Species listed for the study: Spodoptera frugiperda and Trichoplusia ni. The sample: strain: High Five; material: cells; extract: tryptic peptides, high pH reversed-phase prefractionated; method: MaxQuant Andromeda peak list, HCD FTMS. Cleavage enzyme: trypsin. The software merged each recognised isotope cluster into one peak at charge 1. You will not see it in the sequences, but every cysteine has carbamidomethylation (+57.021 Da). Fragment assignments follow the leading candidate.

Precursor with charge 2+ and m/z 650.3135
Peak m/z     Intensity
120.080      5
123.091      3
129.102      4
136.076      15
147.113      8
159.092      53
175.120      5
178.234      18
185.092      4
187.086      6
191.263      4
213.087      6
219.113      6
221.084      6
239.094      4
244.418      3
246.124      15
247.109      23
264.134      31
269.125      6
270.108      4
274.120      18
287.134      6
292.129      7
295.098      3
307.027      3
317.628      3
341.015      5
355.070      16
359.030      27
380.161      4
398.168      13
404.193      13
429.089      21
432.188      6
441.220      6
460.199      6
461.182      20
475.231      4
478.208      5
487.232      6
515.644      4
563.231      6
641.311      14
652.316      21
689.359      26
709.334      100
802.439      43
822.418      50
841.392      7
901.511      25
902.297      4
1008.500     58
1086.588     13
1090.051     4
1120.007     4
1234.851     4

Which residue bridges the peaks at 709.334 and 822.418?
Gap 113.084: leucine or isoleucine (L/I), residue mass 113.084.

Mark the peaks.
129.102 (y1-H2O), 136.076 (imm. Y), 147.113 (y1), 159.092 (imm. W), 264.134 (a2), 269.125 (internal-GPN), 274.120 (b2-H2O), 292.129 (b2), 432.188 (internal-GPNY), 441.220 (y3), 460.199 (b3-H2O), 461.182 (b3-NH3), 478.208 (b3), 641.311 (parent-H2O^2), 652.316 (y5), 709.334 (y6), 822.418 (y7), 841.392 (b7-H2O), 1008.500 (y8)

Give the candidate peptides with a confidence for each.
QYWLGPNYMK
Probability: 99%

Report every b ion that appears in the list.
b2 and b3.

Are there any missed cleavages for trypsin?
There are none.

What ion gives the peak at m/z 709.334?
The peak at m/z 709.334 is the ion y6, which here means the last 6 residues (GPNYMK), charge 1+.

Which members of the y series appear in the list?
y1, y3, y5, y6, y7 and y8.